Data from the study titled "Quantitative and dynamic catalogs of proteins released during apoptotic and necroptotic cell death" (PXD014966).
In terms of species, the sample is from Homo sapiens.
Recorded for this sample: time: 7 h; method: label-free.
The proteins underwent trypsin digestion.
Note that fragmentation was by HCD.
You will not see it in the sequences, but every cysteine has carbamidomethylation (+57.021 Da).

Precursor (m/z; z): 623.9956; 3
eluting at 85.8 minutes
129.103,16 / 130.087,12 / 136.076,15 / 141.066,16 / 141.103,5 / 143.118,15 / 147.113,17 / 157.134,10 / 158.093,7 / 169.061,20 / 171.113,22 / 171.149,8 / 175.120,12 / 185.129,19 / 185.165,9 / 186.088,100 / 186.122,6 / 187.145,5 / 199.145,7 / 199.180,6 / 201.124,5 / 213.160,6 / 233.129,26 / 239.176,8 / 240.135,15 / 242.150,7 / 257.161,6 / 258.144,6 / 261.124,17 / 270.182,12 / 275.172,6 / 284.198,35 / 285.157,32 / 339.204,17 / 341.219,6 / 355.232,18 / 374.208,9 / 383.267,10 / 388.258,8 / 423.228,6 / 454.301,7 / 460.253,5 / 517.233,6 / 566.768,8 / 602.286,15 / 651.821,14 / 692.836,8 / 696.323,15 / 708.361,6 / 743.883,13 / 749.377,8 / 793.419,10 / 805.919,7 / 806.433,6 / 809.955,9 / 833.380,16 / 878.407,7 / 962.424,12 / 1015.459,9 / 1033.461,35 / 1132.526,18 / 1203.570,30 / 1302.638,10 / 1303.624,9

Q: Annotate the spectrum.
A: y(1)-H2O = 129.103, y(1)-NH3 = 130.087, int. VA-CO = 143.118, y(1) = 147.113, int. AL-CO = 157.134, a(2) = 158.093, b(2)-NH3 = 169.061, int. VA = 171.113, int. VV-CO = 171.149, int. AL = 185.129, int. LV-CO = 185.165, b(2) = 186.088, int. VV = 199.145, int. LV = 213.160, int. AVA = 242.150, a(3) = 257.161, y(2)-H2O = 258.144, int. VVA = 270.182, int. VAL = 284.198, b(3) = 285.157, int. VAVA = 341.219, int. ALVA = 355.232, int. VVAL = 383.267, y(3) = 423.228, y(9)²⁺ = 517.233, y(10)²⁺ = 566.768, y(11)²⁺ = 602.286, y(12)²⁺ = 651.821, y(6) = 696.323, y(13)²⁺ = 708.361, y(14)²⁺ = 743.883, y(15)²⁺ = 793.419, y(7) = 833.380, y(8) = 962.424, y(9)-H2O = 1015.459, y(9) = 1033.461, y(10) = 1132.526, y(11) = 1203.570, y(12) = 1302.638

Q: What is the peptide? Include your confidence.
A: ANVVALVAVAEHSGEFEK, 0.99

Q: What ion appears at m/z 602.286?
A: What appears at m/z 602.286 is y(11)²⁺, namely the last 11 residues (AVAEHSGEFEK), charge 2+.

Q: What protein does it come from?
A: Deoxyribonuclease TATDN3 (TATDN3, Q17R31), residues 34 to 51.